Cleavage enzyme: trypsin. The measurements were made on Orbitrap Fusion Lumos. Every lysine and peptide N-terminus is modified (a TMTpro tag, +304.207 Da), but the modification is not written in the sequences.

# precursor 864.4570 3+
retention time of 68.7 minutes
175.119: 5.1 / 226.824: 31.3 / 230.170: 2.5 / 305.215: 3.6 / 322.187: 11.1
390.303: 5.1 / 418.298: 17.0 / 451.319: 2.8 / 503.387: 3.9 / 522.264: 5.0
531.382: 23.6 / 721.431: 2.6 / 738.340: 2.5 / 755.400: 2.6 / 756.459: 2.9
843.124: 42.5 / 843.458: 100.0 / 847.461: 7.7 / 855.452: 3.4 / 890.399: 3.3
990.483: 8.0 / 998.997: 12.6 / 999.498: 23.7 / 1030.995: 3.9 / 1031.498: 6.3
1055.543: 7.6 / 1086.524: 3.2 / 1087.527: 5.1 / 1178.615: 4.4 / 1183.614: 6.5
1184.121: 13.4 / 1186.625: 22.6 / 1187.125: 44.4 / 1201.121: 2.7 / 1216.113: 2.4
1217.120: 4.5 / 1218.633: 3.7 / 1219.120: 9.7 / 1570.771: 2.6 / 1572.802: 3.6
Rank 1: LIPPSQTFPRPAPM(ox)SEAEFR [90%]
Elemental formula: C111[13C]7H184N28[15N]2O33S
Calculated monoisotopic mass: 2590.3538 Da
Precursor mass error: -1.8 ppm
Share of listed intensity explained: 61%
Bonds covered: 7 of 19
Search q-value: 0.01
Precursor neutral mass: 2590.349 Da
Fragment assignments:
ion	m/z
y1 +R	175.119
y2 +F	322.187
y4 +AE	522.264
y6 +SE	738.340
y18++	1030.995
y19++ +I	1087.527
b1 +L	418.298
b2 +I	531.382
b10++	721.431
y10-CH4SO	1086.524
y18-CH4SO++	998.997
y19-CH4SO++	1055.543
a1	390.303
a2	503.387
parent-CH4SO+++	843.124
intact tag	305.215
parent-CH4SO+++ isotope	843.458
y18-CH4SO++ isotope	999.498
y18++ isotope	1031.498